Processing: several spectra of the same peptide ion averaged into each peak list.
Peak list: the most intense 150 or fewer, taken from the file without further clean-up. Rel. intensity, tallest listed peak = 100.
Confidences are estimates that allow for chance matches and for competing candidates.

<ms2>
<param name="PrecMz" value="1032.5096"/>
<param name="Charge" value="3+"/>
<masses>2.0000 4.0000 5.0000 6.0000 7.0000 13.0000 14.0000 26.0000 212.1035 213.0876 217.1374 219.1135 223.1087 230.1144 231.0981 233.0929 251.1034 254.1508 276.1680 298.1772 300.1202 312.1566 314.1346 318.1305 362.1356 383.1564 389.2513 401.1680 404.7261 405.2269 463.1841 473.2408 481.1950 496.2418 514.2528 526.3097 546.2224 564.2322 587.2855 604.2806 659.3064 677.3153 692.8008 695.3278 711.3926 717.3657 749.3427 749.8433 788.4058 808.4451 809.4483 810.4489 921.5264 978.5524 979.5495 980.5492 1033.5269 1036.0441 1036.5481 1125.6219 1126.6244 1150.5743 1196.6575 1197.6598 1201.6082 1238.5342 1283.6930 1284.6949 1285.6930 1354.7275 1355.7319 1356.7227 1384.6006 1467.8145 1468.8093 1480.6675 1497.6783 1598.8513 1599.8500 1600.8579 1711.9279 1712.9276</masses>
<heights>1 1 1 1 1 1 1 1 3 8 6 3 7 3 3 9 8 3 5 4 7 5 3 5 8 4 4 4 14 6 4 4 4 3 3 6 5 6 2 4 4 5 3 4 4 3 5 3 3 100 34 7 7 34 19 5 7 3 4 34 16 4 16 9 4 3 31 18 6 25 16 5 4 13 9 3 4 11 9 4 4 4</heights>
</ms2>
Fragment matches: y7 at 808.4451; y7 isotope at 809.4483; y9 at 978.5524; y10 at 1125.6219; y12 at 1283.6930; y13 at 1354.7275; y9 isotope at 979.5495; y12 isotope at 1284.6949; y10 isotope at 1126.6244; y11 at 1196.6575; y13 isotope at 1355.7319; y7(2+) at 404.7261; y14 at 1467.8145; y15 at 1598.8513; b2-H2O at 233.0929; y14 isotope at 1468.8093; y11 isotope at 1197.6598; y15 isotope at 1599.8500; b3-H2O at 362.1356; b2 at 251.1034; internal PD at 213.0876; y8 at 921.5264; internal SET-H2O at 300.1202; y7 2nd isotope at 810.4489; a2 at 223.1087; y4 at 526.3097; y12 2nd isotope at 1285.6930; b5-H2O at 564.2322; y7(2+) isotope at 405.2269; y9 2nd isotope at 980.5492; b6-H2O at 677.3153; y2 at 276.1680; y13 2nd isotope at 1356.7227; internal SET at 318.1305; b12 at 1384.6006; y19(2+) isotope at 1036.5481; b6 at 695.3278; b4 at 481.1950; b4-H2O at 463.1841; y6 at 711.3926; internal PDFL at 473.2408; y16 at 1711.9279; y3 at 389.2513; y15 2nd isotope at 1600.8579; internal PDFLM at 604.2806; y21(2+) at 1150.5743; b13 at 1497.6783; y16 isotope at 1712.9276; internal PDFLML at 717.3657; y19(2+) at 1036.0441; internal ASA at 230.1144; internal ET at 231.0981; internal NP at 212.1035; internal AF at 219.1135
Top candidate: YSETTLTDNPDFLMLASAFGIPGQHITR (confident)
Theoretical neutral mass: 3094.5070 Da
Intensity explained: 88%

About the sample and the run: Organism(s): Escherichia coli. Frag. method: HCD.